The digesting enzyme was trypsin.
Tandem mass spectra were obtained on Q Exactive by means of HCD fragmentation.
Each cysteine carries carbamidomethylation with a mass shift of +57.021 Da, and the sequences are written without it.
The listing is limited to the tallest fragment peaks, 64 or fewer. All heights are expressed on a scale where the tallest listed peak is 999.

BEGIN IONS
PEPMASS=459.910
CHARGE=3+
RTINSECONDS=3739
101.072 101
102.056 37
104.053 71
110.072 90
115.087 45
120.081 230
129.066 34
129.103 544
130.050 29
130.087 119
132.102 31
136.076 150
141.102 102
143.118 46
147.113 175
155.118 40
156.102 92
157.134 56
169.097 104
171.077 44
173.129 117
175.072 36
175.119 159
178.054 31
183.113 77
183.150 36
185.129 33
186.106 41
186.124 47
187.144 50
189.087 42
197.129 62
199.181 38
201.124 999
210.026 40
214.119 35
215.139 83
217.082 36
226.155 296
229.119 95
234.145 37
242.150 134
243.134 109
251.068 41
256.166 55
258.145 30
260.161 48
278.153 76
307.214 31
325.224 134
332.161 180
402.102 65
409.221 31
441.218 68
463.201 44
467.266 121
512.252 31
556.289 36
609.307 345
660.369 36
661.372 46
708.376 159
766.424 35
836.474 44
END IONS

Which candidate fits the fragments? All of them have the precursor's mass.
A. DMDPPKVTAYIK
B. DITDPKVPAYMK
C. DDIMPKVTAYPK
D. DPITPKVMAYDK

DITDPKVPAYMK, option B. Count of matched b and y ions: 1 for A, 9 for B, 1 for C and 1 for D.

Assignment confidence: almost certain, 99%
Labelled peaks: 104.053 (Imm-M), 129.103 (y1-18), 130.087 (y1-17), 136.076 (Imm-Y), 147.113 (y1), 201.124 (a2), 229.119 (b2), 278.153 (y2), 325.224 (int PKV), 332.161 (int PAY), 441.218 (y3), 463.201 (int PAYM), 467.266 (y8^2+), 512.252 (y4), 609.307 (y5), 708.376 (y6), 836.474 (y7)